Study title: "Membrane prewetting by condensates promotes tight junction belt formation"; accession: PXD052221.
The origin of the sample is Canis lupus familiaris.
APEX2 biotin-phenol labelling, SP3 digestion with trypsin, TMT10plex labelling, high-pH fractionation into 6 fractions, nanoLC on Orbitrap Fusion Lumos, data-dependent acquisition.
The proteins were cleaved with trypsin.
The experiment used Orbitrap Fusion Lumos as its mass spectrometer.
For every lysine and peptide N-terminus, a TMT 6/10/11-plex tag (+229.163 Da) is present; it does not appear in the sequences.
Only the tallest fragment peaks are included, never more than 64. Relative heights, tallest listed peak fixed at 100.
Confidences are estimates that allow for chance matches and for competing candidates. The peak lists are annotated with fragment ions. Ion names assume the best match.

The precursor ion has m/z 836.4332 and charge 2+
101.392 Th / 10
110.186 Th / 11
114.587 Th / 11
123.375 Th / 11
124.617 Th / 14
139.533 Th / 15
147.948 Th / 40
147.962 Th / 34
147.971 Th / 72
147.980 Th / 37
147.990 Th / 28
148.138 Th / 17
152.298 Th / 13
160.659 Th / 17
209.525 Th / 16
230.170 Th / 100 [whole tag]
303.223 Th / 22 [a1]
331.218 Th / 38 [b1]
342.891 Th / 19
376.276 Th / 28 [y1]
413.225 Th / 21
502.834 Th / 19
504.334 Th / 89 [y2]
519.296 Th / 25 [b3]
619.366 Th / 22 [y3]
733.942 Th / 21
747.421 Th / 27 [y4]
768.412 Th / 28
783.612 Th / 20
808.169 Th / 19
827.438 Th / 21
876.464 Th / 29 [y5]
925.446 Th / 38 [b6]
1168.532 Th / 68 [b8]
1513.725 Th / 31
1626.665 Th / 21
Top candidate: TTSNYEQDQK
Conf.: 99%
Next best: -
Modified residues: only the fixed ones
Calculated monoisotopic mass: 1670.8517 Da
Error: +0.1 ppm
Share of listed intensity explained: 46%
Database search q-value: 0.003
Neutral mass: 1670.852 Da
Termini: one end was not made by the enzyme
Order not shown by the fragments: T2-S3, N4-Y5